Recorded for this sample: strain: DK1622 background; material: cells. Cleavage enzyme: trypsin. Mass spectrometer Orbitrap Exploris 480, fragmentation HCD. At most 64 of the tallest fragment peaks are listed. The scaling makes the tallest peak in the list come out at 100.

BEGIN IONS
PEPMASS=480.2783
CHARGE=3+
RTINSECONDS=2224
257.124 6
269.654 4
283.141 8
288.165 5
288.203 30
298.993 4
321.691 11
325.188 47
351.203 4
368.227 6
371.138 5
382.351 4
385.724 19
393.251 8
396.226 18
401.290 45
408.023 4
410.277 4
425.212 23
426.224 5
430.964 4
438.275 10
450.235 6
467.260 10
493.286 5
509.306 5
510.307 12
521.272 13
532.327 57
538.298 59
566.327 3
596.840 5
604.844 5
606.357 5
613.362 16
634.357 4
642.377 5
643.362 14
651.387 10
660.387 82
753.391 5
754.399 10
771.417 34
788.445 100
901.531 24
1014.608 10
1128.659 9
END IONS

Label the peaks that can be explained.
[(288.20, "y2"), (401.29, "y3"), (532.33, "y4"), (660.39, "y5"), (788.45, "y6"), (901.53, "y7"), (1014.61, "y8"), (1128.66, "y9"), (613.36, "y10++"), (425.21, "b5"), (538.30, "b6"), (651.39, "b7"), (643.36, "y5-NH3"), (771.42, "y6-NH3"), (604.84, "y10-NH3++"), (521.27, "b6-NH3"), (634.36, "b7-NH3"), (510.31, "a6"), (257.12, "internal QQ"), (283.14, "internal APN"), (325.19, "internal PNL"), (396.23, "internal APNL"), (566.33, "internal PNLLQ")]

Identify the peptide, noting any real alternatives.
1. AAAPNLLQQMLLR	very high, 99%

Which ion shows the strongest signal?
mz=788.445; ion=y6; description=the last 6 residues (QQMLLR), charge 1+

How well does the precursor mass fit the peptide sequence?
The calculated m/z comes out at 480.2781, for an error of +0.3 ppm.

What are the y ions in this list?
y2, y3, y4, y5, y6, y7, y8, y9 and y10.

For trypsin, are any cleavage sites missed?
Zero missed sites.